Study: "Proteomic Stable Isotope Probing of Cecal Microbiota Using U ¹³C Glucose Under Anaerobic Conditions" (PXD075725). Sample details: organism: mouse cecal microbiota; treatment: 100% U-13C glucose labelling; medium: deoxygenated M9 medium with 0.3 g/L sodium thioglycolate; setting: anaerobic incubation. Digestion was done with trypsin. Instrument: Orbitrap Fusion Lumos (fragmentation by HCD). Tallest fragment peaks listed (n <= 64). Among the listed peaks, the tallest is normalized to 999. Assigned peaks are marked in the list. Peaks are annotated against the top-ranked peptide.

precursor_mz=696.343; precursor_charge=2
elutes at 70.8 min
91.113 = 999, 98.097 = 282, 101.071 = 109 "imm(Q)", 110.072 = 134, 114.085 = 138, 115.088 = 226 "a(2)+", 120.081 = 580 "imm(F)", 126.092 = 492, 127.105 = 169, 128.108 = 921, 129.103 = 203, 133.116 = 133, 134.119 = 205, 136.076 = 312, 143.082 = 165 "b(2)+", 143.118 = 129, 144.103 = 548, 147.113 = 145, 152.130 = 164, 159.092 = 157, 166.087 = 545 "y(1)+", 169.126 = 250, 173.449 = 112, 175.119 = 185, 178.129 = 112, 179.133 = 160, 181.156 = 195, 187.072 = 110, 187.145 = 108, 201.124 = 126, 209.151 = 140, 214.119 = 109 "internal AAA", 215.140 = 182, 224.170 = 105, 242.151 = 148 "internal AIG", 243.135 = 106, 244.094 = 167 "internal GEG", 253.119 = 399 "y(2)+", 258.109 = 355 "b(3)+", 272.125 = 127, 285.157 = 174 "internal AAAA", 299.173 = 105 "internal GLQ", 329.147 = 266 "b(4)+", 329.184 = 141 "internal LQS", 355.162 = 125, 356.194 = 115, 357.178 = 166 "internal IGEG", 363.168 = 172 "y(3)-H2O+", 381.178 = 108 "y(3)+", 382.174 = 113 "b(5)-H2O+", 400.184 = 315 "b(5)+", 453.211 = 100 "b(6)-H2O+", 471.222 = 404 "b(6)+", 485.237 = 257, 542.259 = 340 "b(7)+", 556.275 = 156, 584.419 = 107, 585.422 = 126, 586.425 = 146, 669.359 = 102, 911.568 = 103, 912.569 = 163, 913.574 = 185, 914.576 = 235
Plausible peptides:
* AADAAAAIGEGLQSF - 0.99
Intensity explained: 37%
Bond coverage: 9 of 14
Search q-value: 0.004
Termini: one end was not made by the enzyme
Residues whose order the peaks leave open: I8-L12